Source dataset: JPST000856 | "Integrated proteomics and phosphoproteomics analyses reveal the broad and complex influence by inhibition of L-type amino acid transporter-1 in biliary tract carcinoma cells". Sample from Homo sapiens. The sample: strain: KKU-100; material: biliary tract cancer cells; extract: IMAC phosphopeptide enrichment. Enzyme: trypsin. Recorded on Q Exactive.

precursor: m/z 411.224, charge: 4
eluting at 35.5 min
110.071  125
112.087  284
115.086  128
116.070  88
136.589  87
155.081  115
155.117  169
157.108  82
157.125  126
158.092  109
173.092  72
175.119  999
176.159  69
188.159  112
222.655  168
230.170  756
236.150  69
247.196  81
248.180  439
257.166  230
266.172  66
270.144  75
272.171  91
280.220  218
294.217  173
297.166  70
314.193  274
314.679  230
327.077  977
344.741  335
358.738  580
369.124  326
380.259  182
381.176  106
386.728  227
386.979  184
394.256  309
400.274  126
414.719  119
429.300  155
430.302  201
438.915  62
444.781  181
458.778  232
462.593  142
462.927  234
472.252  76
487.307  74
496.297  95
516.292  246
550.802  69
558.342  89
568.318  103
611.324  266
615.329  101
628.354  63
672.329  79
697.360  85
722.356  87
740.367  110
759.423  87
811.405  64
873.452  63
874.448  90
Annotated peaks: 175.12 -> y1, 230.17 -> tag ion, 358.74 -> b2++, 394.26 -> b3++, 112.09 -> Imm-R-NH3, 314.19 -> y2-NH3, 516.29 -> b5++, 458.78 -> b4++, 257.17 -> y4-H3PO4++, 314.68 -> y5-H3PO4++, 386.73 -> parent-H3PO4++++, 386.98 -> parent-H3PO4++++ M+1, 294.22 -> b1++, 222.66 -> y3++, 414.72 -> y7-H3PO4++, 158.09 -> y1-NH3, 157.11 -> y1-H2O, 550.80 -> b6-H3PO4++, 628.35 -> y5-H3PO4
Best hit: (tmt)-K(tmt)EAEDS(ph)LRR (99%)
Chemical formula: C60[13C]8H119N18[15N]2O24P | Backbone bonds with an ion: 7 of 8 | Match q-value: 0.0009 | From protein: Asparagine--tRNA ligase, cytoplasmic (NARS1, O43776) | Residues: 83-91 | Species: Homo sapiens